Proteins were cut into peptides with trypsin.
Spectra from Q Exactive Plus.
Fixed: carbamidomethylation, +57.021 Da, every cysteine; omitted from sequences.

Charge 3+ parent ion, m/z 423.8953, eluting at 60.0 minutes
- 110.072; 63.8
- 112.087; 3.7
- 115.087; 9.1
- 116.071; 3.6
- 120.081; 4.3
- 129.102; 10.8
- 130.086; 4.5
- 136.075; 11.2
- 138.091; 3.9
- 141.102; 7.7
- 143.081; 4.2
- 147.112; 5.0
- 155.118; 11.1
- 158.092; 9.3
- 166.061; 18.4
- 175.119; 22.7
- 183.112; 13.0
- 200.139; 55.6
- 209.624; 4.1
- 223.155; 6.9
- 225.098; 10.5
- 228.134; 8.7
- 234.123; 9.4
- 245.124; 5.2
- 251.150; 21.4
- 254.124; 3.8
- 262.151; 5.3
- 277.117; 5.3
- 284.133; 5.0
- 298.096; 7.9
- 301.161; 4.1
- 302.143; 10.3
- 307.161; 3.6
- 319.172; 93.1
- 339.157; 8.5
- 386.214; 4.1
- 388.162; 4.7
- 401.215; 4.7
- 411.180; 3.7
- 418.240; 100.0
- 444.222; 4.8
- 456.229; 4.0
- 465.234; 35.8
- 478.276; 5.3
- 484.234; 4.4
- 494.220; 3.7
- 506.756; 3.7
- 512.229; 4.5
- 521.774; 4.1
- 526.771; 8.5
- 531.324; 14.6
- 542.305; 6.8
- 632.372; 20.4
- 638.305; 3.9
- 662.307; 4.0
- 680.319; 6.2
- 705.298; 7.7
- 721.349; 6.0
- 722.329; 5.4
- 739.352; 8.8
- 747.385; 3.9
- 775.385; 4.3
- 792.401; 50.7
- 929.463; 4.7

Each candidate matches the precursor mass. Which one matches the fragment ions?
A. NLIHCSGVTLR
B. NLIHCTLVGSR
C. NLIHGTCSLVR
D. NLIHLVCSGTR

Answer: B
b and y ion matches: 9 for A, 15 for B, 7 for C and 7 for D.

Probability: 0.99
Interpreted peaks: y4 418.240 | y3 319.172 | immonium H 110.072 | a2 200.139 | y7 792.401 | y8++ 465.234 | y1 175.119 | int IH 251.150 | y6 632.372 | y5 531.324 | y3-NH3 302.143 | y1-NH3 158.092 | b6 739.352 | b2 228.134 | int HC 298.096 | int IH-CO 223.155 | b6-H2O 721.349 | b6-NH3 722.329 | b4 478.276 | y2 262.151 | y2-NH3 245.124 | y8 929.463 | y4-NH3 401.215 | int IHCT 512.229 | y9++ 521.774 | y4++ 209.624 | y3-H2O 301.161 | y8-H2O++ 456.229 | b5 638.305 | int IHC 411.180 | immonium R-NH3 112.087